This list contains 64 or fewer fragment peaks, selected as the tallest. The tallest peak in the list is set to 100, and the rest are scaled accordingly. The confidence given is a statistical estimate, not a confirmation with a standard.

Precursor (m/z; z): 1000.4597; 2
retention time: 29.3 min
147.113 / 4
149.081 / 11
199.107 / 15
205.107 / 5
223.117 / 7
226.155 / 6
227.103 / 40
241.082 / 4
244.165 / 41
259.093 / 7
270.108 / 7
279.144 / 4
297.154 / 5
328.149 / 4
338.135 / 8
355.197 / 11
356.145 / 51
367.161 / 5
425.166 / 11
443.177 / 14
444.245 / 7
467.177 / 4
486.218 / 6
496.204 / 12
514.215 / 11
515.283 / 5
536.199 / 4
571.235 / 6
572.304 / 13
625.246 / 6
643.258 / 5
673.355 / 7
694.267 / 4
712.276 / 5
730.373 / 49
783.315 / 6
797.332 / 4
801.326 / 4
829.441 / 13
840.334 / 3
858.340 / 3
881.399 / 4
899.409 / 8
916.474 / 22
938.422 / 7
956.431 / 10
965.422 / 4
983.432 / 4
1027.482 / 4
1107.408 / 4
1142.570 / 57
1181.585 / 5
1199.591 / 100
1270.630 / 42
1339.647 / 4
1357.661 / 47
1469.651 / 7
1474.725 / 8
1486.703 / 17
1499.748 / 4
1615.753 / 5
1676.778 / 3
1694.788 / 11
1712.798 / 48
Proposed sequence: ASEPEESAGPESVGTGAAEPK 99%
Mods: none
Chemical formula: C82H130N22O36
Mass error: +1.5 ppm
Identified fragments: 147.113 [y1+] | 199.107 [internal EP-CO] | 226.155 [y2-H2O+] | 227.103 [internal EP] | 241.082 [internal EE-H2O] | 244.165 [y2+] | 259.093 [internal EE] | 270.108 [b3-H2O+] | 338.135 [internal EPE-H2O] | 355.197 [y3-H2O+] | 356.145 [internal EPE] | 367.161 [b4-H2O+] | 443.177 [internal SEPE] | 444.245 [y4+] | 486.218 [a5+] | 496.204 [b5-H2O+] | 514.215 [b5+] | 515.283 [y5+] | 571.235 [internal PEESAG] | 572.304 [y6+] | 625.246 [b6-H2O+] | 643.258 [b6+] | 673.355 [y7+] | 712.276 [b7-H2O+] | 730.373 [y8+] | 783.315 [b8-H2O+] | 801.326 [b8+] | 829.441 [y9+] | 840.334 [b9-H2O+] | 858.340 [b9+] | 916.474 [y10+] | 956.431 [y20-NH3++] | 1142.570 [y12+] | 1181.585 [y13-H2O+] | 1199.591 [y13+] | 1270.630 [y14+] | 1339.647 [y15-H2O+] | 1357.661 [y15+] | 1486.703 [y16+] | 1615.753 [y17+] | 1694.788 [y18-H2O+] | 1712.798 [y18+]

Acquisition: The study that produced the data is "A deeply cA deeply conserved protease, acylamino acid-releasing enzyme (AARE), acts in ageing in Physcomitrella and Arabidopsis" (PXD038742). Experimental condition: organism: Physcomitrella patens. Digestion enzyme: trypsin. The instrument used was Q Exactive.